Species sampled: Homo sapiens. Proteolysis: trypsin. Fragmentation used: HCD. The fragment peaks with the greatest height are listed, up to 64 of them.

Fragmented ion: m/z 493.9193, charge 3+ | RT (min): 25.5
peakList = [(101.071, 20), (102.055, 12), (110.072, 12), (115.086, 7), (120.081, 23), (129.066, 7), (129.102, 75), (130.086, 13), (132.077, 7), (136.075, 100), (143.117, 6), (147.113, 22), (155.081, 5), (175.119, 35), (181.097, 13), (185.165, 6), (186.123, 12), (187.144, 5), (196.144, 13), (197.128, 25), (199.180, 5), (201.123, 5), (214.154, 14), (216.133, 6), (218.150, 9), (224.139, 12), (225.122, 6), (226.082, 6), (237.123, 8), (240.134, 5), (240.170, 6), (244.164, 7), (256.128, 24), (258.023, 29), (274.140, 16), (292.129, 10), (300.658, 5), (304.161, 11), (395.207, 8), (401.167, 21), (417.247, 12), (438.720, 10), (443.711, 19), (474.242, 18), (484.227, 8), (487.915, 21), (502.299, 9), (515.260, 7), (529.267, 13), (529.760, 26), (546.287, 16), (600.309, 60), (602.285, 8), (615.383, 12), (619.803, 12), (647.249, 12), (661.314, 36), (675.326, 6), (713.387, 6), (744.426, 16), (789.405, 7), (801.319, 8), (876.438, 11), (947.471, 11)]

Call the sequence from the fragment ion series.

With a charge of 3+, the precursor at m/z 493.9193 amounts to 1478.736 Da as a neutral molecule.

For the y series, read from the C-terminus and start from water plus a proton (19.018):
y1 175.119: +156.101 = R
y2 304.161: +129.042 = E
y3 417.247: +113.086 = L/I
y4 546.287: +129.040 = E
y5 661.314: +115.027 = D
y6 789.405: +128.091 = K
y7 876.438: +87.033 = S
y8 947.471: +71.033 = A
The whole peptide (MH+) lies 532.27 above the last y ion, matching an open gap

Combined: <gap 532.27>ASKDELER. These steps give only the mass of each gap. L stands for leucine or isoleucine, which have the same mass.

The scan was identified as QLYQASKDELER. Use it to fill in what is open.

The gap of 532.27 is QLYQ, calculated 532.265.
The peptide's calculated mass is 1478.737 Da.

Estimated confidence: very high
Ion assignments:
* 101.071 = a(1)
* 102.055 = immonium E
* 136.075 = immonium Y
* 175.119 = y(1)
* 214.154 = a(2)
* 216.133 = internal SK
* 224.139 = b(2)-H2O
* 225.122 = b(2)-NH3
* 292.129 = internal YQ
* 304.161 = y(2)
* 395.207 = y(6)++
* 417.247 = y(3)
* 438.720 = y(7)++
* 474.242 = y(8)++
* 487.915 = precursor-H2O+++
* 515.260 = b(4)-H2O
* 529.760 = y(9)-NH3++
* 546.287 = y(4)
* 619.803 = y(10)++
* 661.314 = y(5)
* 789.405 = y(6)
* 876.438 = y(7)
* 947.471 = y(8)